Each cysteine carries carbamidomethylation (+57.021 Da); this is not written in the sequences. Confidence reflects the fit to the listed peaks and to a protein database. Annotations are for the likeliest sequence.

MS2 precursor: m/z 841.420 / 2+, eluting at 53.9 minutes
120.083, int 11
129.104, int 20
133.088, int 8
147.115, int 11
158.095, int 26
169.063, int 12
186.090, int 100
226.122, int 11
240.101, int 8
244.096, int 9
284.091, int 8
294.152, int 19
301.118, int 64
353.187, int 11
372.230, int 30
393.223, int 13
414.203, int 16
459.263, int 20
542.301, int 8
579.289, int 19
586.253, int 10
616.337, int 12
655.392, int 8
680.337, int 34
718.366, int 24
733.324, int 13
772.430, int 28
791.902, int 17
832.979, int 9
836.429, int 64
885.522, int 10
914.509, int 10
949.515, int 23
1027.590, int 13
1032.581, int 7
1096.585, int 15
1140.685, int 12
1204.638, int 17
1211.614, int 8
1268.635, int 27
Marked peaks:
| m/z | ion |
|---|---|
| 147.115 | y1 +K |
| 294.152 | y2 +M[Oxidation] |
| 393.223 | y3 +V |
| 579.289 | y5 +GE |
| 680.337 | y6 +T |
| 836.429 | y8 +GV |
| 949.515 | y9 +I |
| 1096.585 | y10 +F |
| 1211.614 | y11 +D |
| 1268.635 | y12 +G |
| 186.090 | b2 +NA |
| 301.118 | b3 +D |
| 414.203 | b4 +L |
| 586.253 | b6 +GD |
| 733.324 | b7 +F |
| 129.104 | y1-H2O |
| 616.337 | y6-CH4SO |
| 772.430 | y8-CH4SO |
| 1032.581 | y10-CH4SO |
| 1204.638 | y12-CH4SO |
| 169.063 | b2-NH3 |
| 284.091 | b3-NH3 |
| 158.095 | a2 |
| 120.083 | immonium F |
Shortlist: {"NADLGDFIGVTGEVM[Oxidation]K": "99%"}
Modified residues: oxidation on M15
Chemical formula: C72H116N18O26S
Explained intensity: 73%
Bonds covered: 12 of 15
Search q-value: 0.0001
Protein: Lysine--tRNA ligase (lysS, A0AAW9K339)
Position in protein: 111-126
Neutral mass: 1680.825 Da
Probably co-isolated: KNDALLLDNIISPQK, 2+, precursor 841.49. Ions: y3 372.230, y4 459.263, b5 542.301, y8 914.509, y9 1027.590

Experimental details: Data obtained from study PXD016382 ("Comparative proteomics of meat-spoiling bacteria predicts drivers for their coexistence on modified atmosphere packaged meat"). Experimental condition: material: bacterial cells; medium: meat simulation medium; time: exponential growth phase. Proteolysis was carried out with trypsin. Data were collected with HCD fragmentation on Q Exactive HF-X.